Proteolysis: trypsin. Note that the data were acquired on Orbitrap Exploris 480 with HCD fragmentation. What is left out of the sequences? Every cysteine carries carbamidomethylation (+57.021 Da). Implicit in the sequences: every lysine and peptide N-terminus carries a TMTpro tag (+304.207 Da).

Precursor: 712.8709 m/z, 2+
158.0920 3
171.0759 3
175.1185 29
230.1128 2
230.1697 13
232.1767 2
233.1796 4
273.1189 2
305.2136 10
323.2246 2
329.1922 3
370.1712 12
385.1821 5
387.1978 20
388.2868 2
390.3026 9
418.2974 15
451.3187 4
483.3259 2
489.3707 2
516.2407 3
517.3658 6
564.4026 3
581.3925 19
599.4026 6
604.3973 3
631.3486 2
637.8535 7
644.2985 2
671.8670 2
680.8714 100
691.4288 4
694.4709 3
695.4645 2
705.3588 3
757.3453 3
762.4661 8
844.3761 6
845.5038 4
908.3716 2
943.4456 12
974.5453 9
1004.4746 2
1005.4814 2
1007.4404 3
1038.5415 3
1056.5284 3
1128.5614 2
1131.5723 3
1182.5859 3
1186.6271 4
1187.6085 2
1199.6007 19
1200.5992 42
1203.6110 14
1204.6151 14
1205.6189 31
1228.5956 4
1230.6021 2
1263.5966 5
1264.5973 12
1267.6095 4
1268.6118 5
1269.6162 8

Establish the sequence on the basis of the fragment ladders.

The neutral mass calculated from the precursor m/z 712.8709 and charge 2+ is 1423.727 Da.

y series, C-terminal end first, starting from the mass of water plus a proton (19.018):
y1 175.1185: +156.1007 = R
y3 387.1978: +212.0793 = a gap that fits D + P (order open)
y4 516.2407: +129.0429 = E
y 908.3716: +392.1309 = a stretch that the mass alone does not identify
y 1007.4404: +99.0688 = V
Mass difference, last y ion to MH+: 417.29 = L/I with the terminal +304.21

b ions: N-terminus first, starting mass one proton (1.007):
b1 418.2974: +417.2901 = L/I with the terminal +304.21
b2 517.3658: +99.0684 = V
b3 604.3973: +87.0315 = S
b4 691.4288: +87.0315 = S
b5 762.4661: +71.0373 = A
b7 1038.5415: +276.0754 = a gap that fits E + M(+15.99) (order open)
(MH+ - H2O) less the final b ion: 368.18 = a stretch that the mass alone does not identify

Across the two ladders, b 762.4661 to the complement of y 516.2407: 147.04 = M(+15.99)

From these steps alone: LVSSAM(ox)E<gap 212.0793>R. L stands for leucine or isoleucine, which have the same mass.

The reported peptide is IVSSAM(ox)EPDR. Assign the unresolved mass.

212.0793 = PD (calculated 212.080)
Peptide mass: 1423.730 Da (calculated).

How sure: confident, 99%
Peaks accounted for:
158.0920  y_1-NH3+
175.1185  y_1+
273.1189  y_2-NH3+
305.2136  intact tag
370.1712  y_3-NH3+
387.1978  y_3+
390.3026  a_1+
418.2974  b_1+
489.3707  a_2+
516.2407  y_4+
517.3658  b_2+
604.3973  b_3+
680.8714  precursor-CH4SO++
691.4288  b_4+
757.3453  y_7-CH4SO+
762.4661  b_5+
844.3761  y_8-CH4SO+
845.5038  b_6-CH4SO+
908.3716  y_8+
943.4456  y_9-CH4SO+
974.5453  b_7-CH4SO+
1007.4404  y_9+
1038.5415  b_7+
1186.6271  b_9-CH4SO+